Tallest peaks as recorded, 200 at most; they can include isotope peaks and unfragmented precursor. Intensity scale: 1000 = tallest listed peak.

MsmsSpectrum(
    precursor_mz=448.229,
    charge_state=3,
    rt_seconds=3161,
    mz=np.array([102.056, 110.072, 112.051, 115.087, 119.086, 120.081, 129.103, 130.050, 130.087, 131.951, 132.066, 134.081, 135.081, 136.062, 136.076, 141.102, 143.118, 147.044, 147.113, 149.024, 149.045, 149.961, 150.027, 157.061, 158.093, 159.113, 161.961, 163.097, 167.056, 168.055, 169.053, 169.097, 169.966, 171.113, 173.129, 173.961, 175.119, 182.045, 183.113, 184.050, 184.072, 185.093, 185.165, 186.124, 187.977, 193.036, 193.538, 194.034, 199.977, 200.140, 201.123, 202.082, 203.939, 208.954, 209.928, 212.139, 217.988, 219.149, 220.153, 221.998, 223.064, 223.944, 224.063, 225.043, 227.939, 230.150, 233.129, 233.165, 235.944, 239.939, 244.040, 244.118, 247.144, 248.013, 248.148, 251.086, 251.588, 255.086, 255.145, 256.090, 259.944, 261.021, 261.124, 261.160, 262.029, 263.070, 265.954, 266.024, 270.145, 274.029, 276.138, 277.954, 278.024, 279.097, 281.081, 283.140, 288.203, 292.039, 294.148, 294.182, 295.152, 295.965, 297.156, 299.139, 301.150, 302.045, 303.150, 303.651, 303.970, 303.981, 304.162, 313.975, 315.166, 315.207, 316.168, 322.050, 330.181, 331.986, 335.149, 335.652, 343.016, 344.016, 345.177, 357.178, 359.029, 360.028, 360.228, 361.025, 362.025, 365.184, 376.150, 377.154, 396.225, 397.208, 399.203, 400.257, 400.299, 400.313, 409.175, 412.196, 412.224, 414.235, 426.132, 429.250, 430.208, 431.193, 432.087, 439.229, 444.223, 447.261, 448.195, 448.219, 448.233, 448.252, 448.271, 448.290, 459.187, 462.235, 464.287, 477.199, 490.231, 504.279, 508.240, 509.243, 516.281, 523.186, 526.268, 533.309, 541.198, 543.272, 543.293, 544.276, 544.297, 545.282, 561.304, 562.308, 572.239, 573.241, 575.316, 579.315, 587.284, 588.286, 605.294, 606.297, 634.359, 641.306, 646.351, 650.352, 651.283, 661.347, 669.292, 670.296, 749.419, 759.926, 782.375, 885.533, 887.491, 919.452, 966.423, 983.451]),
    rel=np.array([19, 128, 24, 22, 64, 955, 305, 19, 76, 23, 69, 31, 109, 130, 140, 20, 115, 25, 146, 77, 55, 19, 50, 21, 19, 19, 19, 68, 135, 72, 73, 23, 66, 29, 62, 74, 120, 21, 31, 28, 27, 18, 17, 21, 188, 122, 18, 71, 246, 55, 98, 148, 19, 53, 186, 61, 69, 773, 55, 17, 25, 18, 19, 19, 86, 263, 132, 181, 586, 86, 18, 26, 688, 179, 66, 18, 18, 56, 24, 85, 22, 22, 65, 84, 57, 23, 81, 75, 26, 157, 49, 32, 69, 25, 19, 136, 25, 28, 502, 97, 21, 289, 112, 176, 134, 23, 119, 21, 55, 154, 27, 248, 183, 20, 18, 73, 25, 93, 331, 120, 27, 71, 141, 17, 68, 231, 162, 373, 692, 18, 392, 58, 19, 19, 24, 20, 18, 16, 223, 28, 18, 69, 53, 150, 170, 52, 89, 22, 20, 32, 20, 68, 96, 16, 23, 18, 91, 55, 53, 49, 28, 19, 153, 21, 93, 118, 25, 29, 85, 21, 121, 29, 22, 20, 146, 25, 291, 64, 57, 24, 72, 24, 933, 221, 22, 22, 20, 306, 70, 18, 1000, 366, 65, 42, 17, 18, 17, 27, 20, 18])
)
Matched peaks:
147.113	y1 +K
294.148	y2 +M[Oxidation]
409.175	y3 +D
572.239	y4 +Y
669.292	y5 +P
335.149	y5^2
782.375	y6 +I
983.451	y8 +SN
247.144	b2 +VF
360.228	b3 +I
561.304	b5 +SN
129.103	y1-H2O
130.087	y1-NH3
230.150	y2-CH4SO
276.138	y2-H2O
345.177	y3-CH4SO
508.240	y4-CH4SO
605.294	y5-CH4SO
651.283	y5-H2O
303.150	y5-CH4SO^2
919.452	y8-CH4SO
966.423	y8-NH3
429.250	b4-H2O
543.293	b5-H2O
544.276	b5-NH3
219.149	a2
533.309	a5
448.233	p^3
297.156	internal ISN-H2O
315.166	internal ISN
376.150	internal PYD
426.132	internal YDM[Oxidation]
462.235	internal FISN
523.186	internal PYDM[Oxidation]
120.081	immonium F
136.076	immonium Y
220.153	a2 iso1
248.148	b2 iso1
295.152	y2 iso1
303.651	y5-CH4SO^2 iso1
316.168	internal ISN iso1
335.652	y5^2 iso1
377.154	internal PYD iso1
509.243	y4-CH4SO iso1
544.297	b5-H2O iso1
545.282	b5-NH3 iso1
562.308	b5 iso1
573.241	y4 iso1
606.297	y5-CH4SO iso1
670.296	y5 iso1
Putative peptide: VFISNIPYDM[Oxidation]K
Posterior probability: 99%
Mods: oxidation on M10 | Elemental formula: C62H95N13O18S | Monoisotopic mass: 1341.6639 Da | Share of listed intensity explained: 48% | Bond coverage: 8 of 10 | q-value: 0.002 | Protein match: Myelin expression factor 2 (Myef2, Q8C854) | Species: Mus musculus | Precursor neutral mass: 1341.665 Da | Order taken from the database: V1-F2, S4-N5

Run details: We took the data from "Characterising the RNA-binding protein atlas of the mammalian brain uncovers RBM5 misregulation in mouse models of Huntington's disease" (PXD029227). Derived from Mus musculus. Sample details: material: brain hemisphere dissociated cells; genotype: wild type (R6/2 littermate); treatment: UV cross-linked (254 nm); extract: oligo(dT) pull-down of RNA-bound peptides; method: Q Exactive HF, C18 nanoLC, DDA. The protease used was trypsin. Spectra were acquired by HCD fragmentation.